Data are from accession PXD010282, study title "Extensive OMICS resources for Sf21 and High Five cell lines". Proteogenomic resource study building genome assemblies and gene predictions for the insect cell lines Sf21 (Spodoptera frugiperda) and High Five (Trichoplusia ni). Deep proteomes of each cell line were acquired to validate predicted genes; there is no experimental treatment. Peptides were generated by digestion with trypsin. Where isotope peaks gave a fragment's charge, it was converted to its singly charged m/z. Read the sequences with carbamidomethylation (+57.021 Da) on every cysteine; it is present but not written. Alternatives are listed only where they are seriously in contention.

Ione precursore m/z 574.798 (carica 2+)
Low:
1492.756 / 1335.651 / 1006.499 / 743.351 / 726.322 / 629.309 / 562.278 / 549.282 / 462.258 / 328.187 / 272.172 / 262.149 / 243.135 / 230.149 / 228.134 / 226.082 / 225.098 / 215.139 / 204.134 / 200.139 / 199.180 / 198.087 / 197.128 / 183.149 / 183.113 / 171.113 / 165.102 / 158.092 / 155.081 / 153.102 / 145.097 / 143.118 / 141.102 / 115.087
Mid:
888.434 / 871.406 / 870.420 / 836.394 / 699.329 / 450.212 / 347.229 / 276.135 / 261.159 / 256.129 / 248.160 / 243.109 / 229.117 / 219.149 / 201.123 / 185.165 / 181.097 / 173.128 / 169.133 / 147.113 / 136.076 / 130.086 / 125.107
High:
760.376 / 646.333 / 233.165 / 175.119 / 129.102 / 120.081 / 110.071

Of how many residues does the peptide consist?
A total of 10 residues.

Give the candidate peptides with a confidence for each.
LFQNPVGMSR 99%

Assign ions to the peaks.
175.119: y1
262.149: y2
450.212: y4
549.282: y5
646.333: y6
760.376: y7
888.434: y8
261.159: b2
158.092: y1-NH3
629.309: y6-NH3
743.351: y7-NH3
871.406: y8-NH3
870.420: b8-NH3
233.165: a2
169.133: internal-PV-CO
197.128: internal-PV
243.109: internal-QN
276.135: internal-FQ
120.081: Imm-F

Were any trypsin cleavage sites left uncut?
No site was missed.

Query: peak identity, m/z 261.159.
The peak at m/z 261.159 comes from b2, that is, the first 2 residues (LF), charge 1+.

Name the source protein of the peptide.
DnaJ homolog subfamily C member 13 isoform X1 (LOC118265857, A0A9R0DP39, Spodoptera frugiperda), residues 364 to 373; the same sequence is also encoded elsewhere (other genes: 1).